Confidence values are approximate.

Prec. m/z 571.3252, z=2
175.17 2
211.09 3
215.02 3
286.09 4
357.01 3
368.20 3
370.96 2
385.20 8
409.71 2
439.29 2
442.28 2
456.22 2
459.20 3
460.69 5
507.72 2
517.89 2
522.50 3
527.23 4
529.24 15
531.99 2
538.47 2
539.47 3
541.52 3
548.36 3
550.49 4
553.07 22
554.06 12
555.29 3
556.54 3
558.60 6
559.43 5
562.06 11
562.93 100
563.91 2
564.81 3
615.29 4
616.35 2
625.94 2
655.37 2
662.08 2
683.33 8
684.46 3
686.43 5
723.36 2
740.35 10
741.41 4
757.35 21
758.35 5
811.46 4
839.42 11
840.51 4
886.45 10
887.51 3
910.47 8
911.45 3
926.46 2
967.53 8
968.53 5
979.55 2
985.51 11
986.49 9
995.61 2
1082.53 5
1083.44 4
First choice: RVEAAGVGVAGR, 0.99
PTMs: none
Formula: C47H84N18O15
Theoretical neutral mass: 1140.6364 Da
Explained intensity: 41%
Species: Chlamydomonas reinhardtii
Neutral mass: 1140.636 Da
Stretches of unproven order: G6-V7
Marked peaks: 757.35: y9+; 839.42: b9+; 985.51: y11+; 562.06: p-H2O++; 740.35: b8+; 886.45: y10+; 967.53: b11+; 385.20: b3+; 910.47: b10+; 683.33: b7+; 758.35: y9+ iso1; 686.43: y8+; 811.46: a9+; 286.09: y3-NH3+; 615.29: y7+; 527.23: b5+; 741.41: b8+ iso1; 840.51: b9+ iso1; 887.51: y10+ iso1; 368.20: b3-NH3+; 459.20: y5+; 684.46: b7+ iso1; 911.45: b10+ iso1; 215.02: y2-NH3+; 442.28: y5-NH3+; 723.36: b8-NH3+; 456.22: b4+; 175.17: y1+; 616.35: y7+ iso1

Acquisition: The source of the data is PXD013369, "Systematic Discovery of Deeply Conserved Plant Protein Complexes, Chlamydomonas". This sample is of Chlamydomonas reinhardtii origin. Sample conditions: run type: fraction series; strain: UTEX 2337 (cell wall-less); material: whole cells; extract: nuclear extract (CelLytic PN kit); method: size exclusion fractionation (BioSep-SEC-s4000), Orbitrap Fusion; fraction: 14. Proteins were subjected to digestion with trypsin. Low-resolution MS/MS; allow 0.5 m/z on fragment masses.